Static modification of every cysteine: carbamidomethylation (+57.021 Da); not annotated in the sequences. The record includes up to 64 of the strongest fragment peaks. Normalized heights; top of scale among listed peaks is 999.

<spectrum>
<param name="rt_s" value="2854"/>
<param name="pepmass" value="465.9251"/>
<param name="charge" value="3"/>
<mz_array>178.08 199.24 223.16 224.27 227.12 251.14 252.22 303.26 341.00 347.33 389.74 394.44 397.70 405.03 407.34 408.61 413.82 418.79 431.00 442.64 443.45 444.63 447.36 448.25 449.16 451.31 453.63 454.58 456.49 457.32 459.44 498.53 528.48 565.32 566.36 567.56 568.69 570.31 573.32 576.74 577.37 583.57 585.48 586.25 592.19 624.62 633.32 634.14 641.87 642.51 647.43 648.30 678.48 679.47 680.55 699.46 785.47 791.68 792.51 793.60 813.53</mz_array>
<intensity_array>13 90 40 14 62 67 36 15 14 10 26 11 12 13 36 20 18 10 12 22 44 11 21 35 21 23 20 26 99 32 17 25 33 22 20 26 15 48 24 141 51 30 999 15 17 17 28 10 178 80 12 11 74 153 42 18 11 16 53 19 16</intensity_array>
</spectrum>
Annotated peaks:
y(4) 570.31
y(8)++ 528.48
y(9)++ +N 585.48
y(10)++ +L 641.87
b(2) +LL 227.12
b(5) +NNK 583.57
b(5)-H2O 565.32
b(6)-H2O 679.47
a(2) 199.24
y(9)-H2O++ or y(9)-NH3++ 576.74
b(6)-H2O M+1 680.55
Likeliest peptide: LLNNKNEYFIK
Assignment confidence: 99%
Alternative assignments: n/a
Monoisotopic mass: 1394.7558 Da
Backbone bonds with an ion: 5 of 10
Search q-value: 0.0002
Protein: Uncharacterized protein (NWMN_1463, A0A0H3K8S8)
Location: 176-186
Organism: Staphylococcus aureus
Precursor neutral mass: 1394.753 Da
Order not shown by the fragments: N4-K5, N6-E7, Y8-K11

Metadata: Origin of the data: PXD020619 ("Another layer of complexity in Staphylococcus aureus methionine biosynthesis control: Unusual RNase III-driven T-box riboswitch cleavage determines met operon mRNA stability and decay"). Biological source: Staphylococcus aureus subsp. aureus str. Newman. Sample details: strain: Newman; material: cells; medium: chemically defined medium without methionine; treatment: methionine addition after methionine deprivation; dose: 10 mM methionine; time: 240 min after methionine addition; method: Orbitrap Elite, label-free. Proteolysis: trypsin. The spectra were recorded with CID fragmentation. The fragment scans are low resolution (about ±0.5 m/z).